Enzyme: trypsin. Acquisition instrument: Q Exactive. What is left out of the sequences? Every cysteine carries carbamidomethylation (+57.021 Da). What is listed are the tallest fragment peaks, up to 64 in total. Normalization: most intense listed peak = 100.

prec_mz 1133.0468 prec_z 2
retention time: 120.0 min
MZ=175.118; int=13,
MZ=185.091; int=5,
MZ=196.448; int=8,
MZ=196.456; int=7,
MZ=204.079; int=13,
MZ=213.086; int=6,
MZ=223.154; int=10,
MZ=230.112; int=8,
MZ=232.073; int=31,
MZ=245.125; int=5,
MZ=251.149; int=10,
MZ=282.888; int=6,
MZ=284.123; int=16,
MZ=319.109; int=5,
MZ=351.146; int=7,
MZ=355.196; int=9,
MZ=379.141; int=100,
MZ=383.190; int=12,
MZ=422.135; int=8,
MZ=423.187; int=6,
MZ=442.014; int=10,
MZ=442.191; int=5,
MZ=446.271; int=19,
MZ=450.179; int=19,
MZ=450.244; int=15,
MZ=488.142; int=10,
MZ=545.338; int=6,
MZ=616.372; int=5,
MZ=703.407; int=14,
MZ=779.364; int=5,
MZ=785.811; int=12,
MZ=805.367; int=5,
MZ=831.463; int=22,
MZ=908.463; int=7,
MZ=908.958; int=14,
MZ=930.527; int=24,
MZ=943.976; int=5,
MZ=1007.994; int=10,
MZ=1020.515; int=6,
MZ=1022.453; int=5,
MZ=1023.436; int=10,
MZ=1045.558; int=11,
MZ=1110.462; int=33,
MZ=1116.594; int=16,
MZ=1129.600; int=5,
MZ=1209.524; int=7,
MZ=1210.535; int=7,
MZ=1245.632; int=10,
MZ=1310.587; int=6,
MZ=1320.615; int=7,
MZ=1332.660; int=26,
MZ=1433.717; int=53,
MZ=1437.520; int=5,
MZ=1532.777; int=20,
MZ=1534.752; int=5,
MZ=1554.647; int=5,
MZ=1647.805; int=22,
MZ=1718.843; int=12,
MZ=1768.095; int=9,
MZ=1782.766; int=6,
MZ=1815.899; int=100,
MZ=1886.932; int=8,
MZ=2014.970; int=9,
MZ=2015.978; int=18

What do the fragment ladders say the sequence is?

The uncharged mass of the precursor at m/z 1133.0468 (2+) is 2264.079 Da.

Reading from the C-terminal end, the y series starts at water plus a proton (19.018):
y1 175.118: +156.100 = R
y? 446.271: +271.153 = an unread stretch
y? 545.338: +99.067 = V
y? 616.372: +71.034 = A
y? 703.407: +87.035 = S
y? 831.463: +128.056 = Q
y? 930.527: +99.064 = V
y? 1045.558: +115.031 = D
y? 1116.594: +71.036 = A
y? 1245.632: +129.038 = E
y? 1332.660: +87.028 = S
y? 1433.717: +101.057 = T
y? 1532.777: +99.060 = V
y? 1647.805: +115.028 = D
y? 1718.843: +71.038 = A
y? 1815.899: +97.056 = P
y? 1886.932: +71.033 = A
What remains between the final y ion and the whole peptide (MH+)? 378.15 = an unread stretch

b fragments, read from the N-terminus, starting with one proton (1.007):
b2 232.073: +231.066 = a gap consistent with A + C(+57.02)
b3 379.141: +147.068 = F
b4 450.179: +71.038 = A

These singly charged ions give only part of the sequence: [gap 231.066]FAPADVTSEADVQSAV[gap 271.153]R.

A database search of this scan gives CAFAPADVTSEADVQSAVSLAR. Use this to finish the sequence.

C[+57.0215]A accounts for the 231.066 gap (calc. 231.068).
SLA accounts for the 271.153 gap (calc. 271.153).
Peptide mass: 2264.074 Da (calculated).

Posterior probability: 99%
Fragment ions: 175.118: y1, 204.079: a2, 232.073: b2, 284.123: int(PAD), 351.146: a3, 379.141: b3, 383.190: int(PADV), 446.271: y4, 450.179: b4, 545.338: y5, 616.372: y6, 703.407: y7, 831.463: y8, 908.463: y18(2+), 908.958: y18(2+) M+1, 930.527: y9, 943.976: y19(2+), 1045.558: y10, 1116.594: y11, 1245.632: y12, 1332.660: y13, 1433.717: y14, 1532.777: y15, 1647.805: y16, 1718.843: y17, 1815.899: y18, 1886.932: y19, 2015.978: y20-H2O